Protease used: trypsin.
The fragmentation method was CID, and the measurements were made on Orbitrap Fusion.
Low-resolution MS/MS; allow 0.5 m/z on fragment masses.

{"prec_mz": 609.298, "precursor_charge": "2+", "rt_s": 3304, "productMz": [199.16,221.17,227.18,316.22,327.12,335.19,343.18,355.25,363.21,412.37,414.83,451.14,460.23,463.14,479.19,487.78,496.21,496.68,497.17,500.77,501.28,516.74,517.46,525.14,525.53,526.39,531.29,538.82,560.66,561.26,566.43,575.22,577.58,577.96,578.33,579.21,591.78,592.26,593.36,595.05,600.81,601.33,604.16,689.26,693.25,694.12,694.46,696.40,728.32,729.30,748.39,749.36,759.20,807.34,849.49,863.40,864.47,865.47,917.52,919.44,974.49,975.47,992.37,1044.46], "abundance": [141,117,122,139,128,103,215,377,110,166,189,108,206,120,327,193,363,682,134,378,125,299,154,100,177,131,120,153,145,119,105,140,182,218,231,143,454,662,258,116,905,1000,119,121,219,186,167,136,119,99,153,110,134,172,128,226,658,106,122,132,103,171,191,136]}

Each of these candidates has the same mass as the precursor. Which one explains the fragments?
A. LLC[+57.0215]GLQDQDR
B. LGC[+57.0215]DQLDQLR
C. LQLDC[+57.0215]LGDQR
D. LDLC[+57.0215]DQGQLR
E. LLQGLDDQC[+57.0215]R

The answer is E. Looking at matched b and y ions, we get 2 for A, 1 for B, 3 for C, 1 for D and 10 for E.

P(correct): 0.99
Explained peaks:
y2	335.19
y3	463.14
y4	578.33
y5	693.25
y7	863.40
y8++	496.68
b2	227.18
b3	355.25
b4	412.37
b5	525.53
y4-NH3	561.26
a2	199.16
a3	327.12